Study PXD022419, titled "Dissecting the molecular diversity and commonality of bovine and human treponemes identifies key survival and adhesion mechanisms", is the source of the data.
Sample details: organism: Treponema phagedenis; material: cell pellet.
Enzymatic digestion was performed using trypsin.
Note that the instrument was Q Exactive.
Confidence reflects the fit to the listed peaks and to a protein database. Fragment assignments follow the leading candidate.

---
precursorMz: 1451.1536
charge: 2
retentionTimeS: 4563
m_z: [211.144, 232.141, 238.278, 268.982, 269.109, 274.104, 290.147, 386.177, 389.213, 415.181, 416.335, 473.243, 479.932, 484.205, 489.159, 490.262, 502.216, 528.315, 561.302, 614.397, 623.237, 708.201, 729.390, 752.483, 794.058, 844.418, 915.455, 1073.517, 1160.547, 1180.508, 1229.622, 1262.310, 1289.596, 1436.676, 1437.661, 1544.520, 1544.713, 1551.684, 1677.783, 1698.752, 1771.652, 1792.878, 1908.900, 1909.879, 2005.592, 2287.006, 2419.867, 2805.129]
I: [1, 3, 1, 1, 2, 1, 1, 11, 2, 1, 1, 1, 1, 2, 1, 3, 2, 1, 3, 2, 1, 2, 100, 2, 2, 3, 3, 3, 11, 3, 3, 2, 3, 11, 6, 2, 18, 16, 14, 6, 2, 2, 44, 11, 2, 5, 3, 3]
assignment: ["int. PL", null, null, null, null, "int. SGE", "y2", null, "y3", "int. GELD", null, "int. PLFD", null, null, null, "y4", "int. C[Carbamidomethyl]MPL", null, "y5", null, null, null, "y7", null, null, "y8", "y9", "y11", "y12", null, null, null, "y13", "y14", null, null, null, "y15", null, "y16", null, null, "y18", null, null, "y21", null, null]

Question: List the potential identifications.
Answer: LSGELDSC[Carbamidomethyl]MPLFDFESGTADPAATVDR
Match probability: 0.85
Alternative assignments: LSGEDLSC[Carbamidomethyl]MPLFDFESGTADPAATVDR (0.10)

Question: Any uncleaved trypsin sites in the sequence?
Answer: It has none.

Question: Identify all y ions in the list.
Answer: y2, y3, y4, y5, y7, y8, y9, y11, y12, y13, y14, y15, y16, y18 and y21.

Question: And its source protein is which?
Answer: Tetratricopeptide repeat protein (FUT82_08490, A0AAE6ITK8, Treponema phagedenis), residues 582 to 608; it is shared, with other genes numbering 1.